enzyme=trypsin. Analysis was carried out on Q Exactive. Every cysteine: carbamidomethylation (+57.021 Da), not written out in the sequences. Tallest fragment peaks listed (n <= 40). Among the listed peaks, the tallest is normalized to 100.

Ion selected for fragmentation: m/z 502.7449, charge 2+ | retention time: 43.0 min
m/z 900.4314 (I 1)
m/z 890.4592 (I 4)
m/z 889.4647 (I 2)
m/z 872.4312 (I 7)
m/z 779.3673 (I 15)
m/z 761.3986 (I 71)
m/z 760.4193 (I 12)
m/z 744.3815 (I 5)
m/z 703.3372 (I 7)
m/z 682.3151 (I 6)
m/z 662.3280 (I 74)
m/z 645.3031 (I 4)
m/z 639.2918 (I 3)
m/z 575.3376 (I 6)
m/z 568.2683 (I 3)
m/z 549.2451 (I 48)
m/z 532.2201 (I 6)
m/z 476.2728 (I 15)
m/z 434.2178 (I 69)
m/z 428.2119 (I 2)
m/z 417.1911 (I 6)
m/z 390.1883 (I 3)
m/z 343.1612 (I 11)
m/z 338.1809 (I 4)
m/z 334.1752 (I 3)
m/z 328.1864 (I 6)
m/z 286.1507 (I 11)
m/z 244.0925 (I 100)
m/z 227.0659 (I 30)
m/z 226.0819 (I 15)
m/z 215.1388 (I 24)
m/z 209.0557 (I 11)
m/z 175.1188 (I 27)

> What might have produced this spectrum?
DQVIDMQR [99%]

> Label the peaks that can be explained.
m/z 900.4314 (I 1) ?
m/z 890.4592 (I 4) ?
m/z 889.4647 (I 2) ?
m/z 872.4312 (I 7) y7-NH3
m/z 779.3673 (I 15) ?
m/z 761.3986 (I 71) y6
m/z 760.4193 (I 12) ?
m/z 744.3815 (I 5) ?
m/z 703.3372 (I 7) ?
m/z 682.3151 (I 6) ?
m/z 662.3280 (I 74) y5
m/z 645.3031 (I 4) y5-NH3
m/z 639.2918 (I 3) ?
m/z 575.3376 (I 6) ?
m/z 568.2683 (I 3) ?
m/z 549.2451 (I 48) y4
m/z 532.2201 (I 6) y4-NH3
m/z 476.2728 (I 15) ?
m/z 434.2178 (I 69) y3
m/z 428.2119 (I 2) ?
m/z 417.1911 (I 6) y3-NH3
m/z 390.1883 (I 3) ?
m/z 343.1612 (I 11) b3
m/z 338.1809 (I 4) ?
m/z 334.1752 (I 3) ?
m/z 328.1864 (I 6) VID internal
m/z 286.1507 (I 11) y2-NH3
m/z 244.0925 (I 100) b2
m/z 227.0659 (I 30) b2-NH3
m/z 226.0819 (I 15) b2-H2O
m/z 215.1388 (I 24) ?
m/z 209.0557 (I 11) ?
m/z 175.1188 (I 27) y1
Another precursor seems to contribute: IENAVSELK (2+), giving b4 428.2119, y4 476.2728, y5 575.3376, y7 760.4193, y8 889.4647